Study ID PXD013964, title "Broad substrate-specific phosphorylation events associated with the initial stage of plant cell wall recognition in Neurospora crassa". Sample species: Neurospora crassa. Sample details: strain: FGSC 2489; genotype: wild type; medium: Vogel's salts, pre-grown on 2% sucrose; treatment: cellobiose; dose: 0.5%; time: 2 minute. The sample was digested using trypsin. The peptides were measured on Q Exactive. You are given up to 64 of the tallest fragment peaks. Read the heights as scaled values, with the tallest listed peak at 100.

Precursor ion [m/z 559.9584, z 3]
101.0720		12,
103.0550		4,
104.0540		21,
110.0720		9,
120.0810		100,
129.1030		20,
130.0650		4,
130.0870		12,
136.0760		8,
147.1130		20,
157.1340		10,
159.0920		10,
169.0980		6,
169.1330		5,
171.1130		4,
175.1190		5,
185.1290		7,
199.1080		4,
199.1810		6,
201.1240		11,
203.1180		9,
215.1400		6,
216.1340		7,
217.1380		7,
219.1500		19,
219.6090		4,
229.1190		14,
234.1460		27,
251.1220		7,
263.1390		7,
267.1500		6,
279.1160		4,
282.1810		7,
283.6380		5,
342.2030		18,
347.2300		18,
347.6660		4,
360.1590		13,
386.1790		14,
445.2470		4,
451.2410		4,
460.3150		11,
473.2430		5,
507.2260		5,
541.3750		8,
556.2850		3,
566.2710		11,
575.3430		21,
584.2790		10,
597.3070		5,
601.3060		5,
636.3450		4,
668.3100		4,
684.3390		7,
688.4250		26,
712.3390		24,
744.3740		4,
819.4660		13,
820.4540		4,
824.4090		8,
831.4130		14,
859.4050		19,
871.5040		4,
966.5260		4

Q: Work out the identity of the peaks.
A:
* 147.1130 = y1 +K
* 234.1460 = y2 +S
* 347.2300 = y3 +L
* 460.3150 = y4 +I
* 575.3430 = y5 +D
* 688.4250 = y6 +I
* 819.4660 = y7 +M
* 966.5260 = y8 +F
* 386.1790 = b3 +DNR
* 584.2790 = b5 +PT
* 712.3390 = b6 +Q
* 859.4050 = b7 +F
* 129.1030 = y1-H2O
* 130.0870 = y1-NH3
* 216.1340 = y2-H2O
* 566.2710 = b5-H2O
* 283.6380 = b5-H2O(2+)
* 347.6660 = b6-H2O(2+)
* 556.2850 = a5
* 684.3390 = a6
* 831.4130 = a7
* 171.1130 = internal-PT-CO
* 199.1080 = internal-PT
* 201.1240 = internal-LS
* 229.1190 = internal-ID
* 251.1220 = internal-FM-CO
* 279.1160 = internal-FM
* 342.2030 = internal-IDI
* 360.1590 = internal-MID
* 473.2430 = internal-MIDI
* 507.2260 = internal-FMID
* 101.0720 = immonium Q
* 104.0540 = immonium M
* 120.0810 = immonium F

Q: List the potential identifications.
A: DNRPTQFMIDILSK (prob. 99%)

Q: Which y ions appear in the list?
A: y1, y2, y3, y4, y5, y6, y7 and y8.

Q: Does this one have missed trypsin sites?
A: None present.

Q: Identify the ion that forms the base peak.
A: The peak at m/z 120.0810 is assigned to immonium F, which represents the immonium ion of phenylalanine.